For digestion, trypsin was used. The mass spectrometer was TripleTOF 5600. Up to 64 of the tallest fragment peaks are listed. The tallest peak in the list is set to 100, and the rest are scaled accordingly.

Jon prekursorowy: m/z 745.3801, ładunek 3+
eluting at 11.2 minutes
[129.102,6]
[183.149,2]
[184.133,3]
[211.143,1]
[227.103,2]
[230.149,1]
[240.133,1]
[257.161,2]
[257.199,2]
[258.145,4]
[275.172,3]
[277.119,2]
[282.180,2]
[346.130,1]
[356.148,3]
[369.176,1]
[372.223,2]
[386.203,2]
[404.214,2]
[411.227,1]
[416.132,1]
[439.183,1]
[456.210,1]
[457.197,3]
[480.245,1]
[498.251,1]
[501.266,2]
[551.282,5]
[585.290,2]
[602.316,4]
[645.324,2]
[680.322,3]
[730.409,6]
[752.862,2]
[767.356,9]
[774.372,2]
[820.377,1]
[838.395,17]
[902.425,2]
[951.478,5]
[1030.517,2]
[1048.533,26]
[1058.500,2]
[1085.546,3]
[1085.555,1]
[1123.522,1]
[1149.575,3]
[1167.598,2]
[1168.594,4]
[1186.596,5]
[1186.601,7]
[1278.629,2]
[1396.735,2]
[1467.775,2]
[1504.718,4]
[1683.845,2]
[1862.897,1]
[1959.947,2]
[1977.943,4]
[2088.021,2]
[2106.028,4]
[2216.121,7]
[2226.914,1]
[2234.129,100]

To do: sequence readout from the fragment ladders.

Precursor (3+) at m/z 745.3801: neutral mass 2233.118 Da.

Series: y; read from: C-terminus; start: water plus a proton (19.018):
y2 275.172: +256.154 = a mass that would fit K + Q
y3 404.214: +129.042 = E
y4 551.282: +147.068 = F
y5 680.322: +129.040 = E
y6 767.356: +87.034 = S
y7 838.395: +71.039 = A
y8 951.478: +113.083 = L/I
y9 1048.533: +97.055 = P
y10 1149.575: +101.042 = T
y11 1278.629: +129.054 = E
y13 1504.718: +226.089 = a mass that would fit E + P
y? 1862.897: +358.179 = a gap, not read here
y? 1977.943: +115.046 = D
y? 2106.028: +128.085 = K
Between the last y ion and the whole peptide (MH+): 128.10 = K

b series | from N-terminus | start H+ (1.007):
b2 257.199: +256.192 = a gap consistent with K + K
b3 372.223: +115.024 = D
b4 501.266: +129.043 = E
b5 602.316: +101.050 = T
b6 730.409: +128.093 = K
b? 1085.546: +355.137 = a gap, not read here
b? 1186.596: +101.050 = T
b? 1396.735: +210.139 = a mass that would fit L/I + P
b? 1467.775: +71.040 = A
b? 1683.845: +216.070 = a mass that would fit D + T, or E + S
b? 1959.947: +276.102 = a mass that would fit E + F
b? 2088.021: +128.074 = Q
Delta mass, final b ion to full peptide (MH+ minus water): 128.09 = K

Result: KKDETK<gap 226.089>ETPLASEFEQK, incomplete where a mass is shown. Mass does not tell L from I, so L stands for either.

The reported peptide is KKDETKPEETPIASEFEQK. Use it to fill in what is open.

- PE: calculated 226.095, observed 226.089
Total: 2233.111 Da calculated, 2233.118 Da from the precursor.

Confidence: 99%
Fragment matches: 275.172 (y2) | 404.214 (y3) | 551.282 (y4) | 680.322 (y5) | 767.356 (y6) | 838.395 (y7) | 951.478 (y8) | 1048.533 (y9) | 1149.575 (y10) | 1278.629 (y11) | 1504.718 (y13) | 752.862 (y13 2+) | 1862.897 (y16) | 1977.943 (y17) | 2106.028 (y18) | 257.199 (b2) | 129.102 (b2 2+) | 372.223 (b3) | 501.266 (b4) | 602.316 (b5) | 730.409 (b6) | 1085.546 (b9) | 1186.596 (b10) | 1396.735 (b12) | 1467.775 (b13) | 1683.845 (b15) | 1959.947 (b17) | 2088.021 (b18) | 257.161 (y2-H2O) | 258.145 (y2-NH3) | 386.203 (y3-H2O) | 820.377 (y7-H2O) | 1030.517 (y9-H2O) | 585.290 (b5-NH3) | 1168.594 (b10-H2O) | 2234.129 (p) | 183.149 (internal PI-CO) | 211.143 (internal PI) | 227.103 (internal PE) | 230.149 (internal TK) | 277.119 (internal EF) | 282.180 (internal PIA) | 356.148 (internal PEE) | 457.197 (internal PEET) | 645.324 (internal PIASEF)